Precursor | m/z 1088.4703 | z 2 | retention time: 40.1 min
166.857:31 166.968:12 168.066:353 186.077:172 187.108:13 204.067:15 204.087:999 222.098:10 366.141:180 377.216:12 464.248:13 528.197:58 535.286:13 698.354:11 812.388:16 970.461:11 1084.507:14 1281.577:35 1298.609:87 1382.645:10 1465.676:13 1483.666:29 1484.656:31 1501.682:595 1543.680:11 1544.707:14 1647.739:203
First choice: DVN[Glycan:HexNAc2Hex2Fuc1]GTNYASTTR selected as M+1 (0.90)
PTMs: an N-glycan of composition HexNAc2Hex2Fuc1 on N3; Theoretical neutral mass: 2173.9122 Da; Cleavages seen: 7 of 11; Observed mass: 2174.926 Da (M+1 peak); Order not fixed by the main ion series: D1-V2, G4-T5, T10-R12
Annotated peaks: 377.216 y3; 464.248 y4; 535.286 y5; 698.354 y6; 812.388 y7; 970.461 y9; 1084.507 y10; 187.108 a2; 168.066 HexNAc-2H2O; 186.077 HexNAc-H2O; 204.087 HexNAc; 366.141 HexHexNAc; 528.197 Hex2HexNAc; 1298.609 Y0; 1501.682 Y1; 1647.739 Y1+Fuc

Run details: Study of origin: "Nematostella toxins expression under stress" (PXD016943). The sample was obtained from Nematostella vectensis. The protease here was trypsin. The fragmentation method was HCD, and the measurements were made on Q Exactive.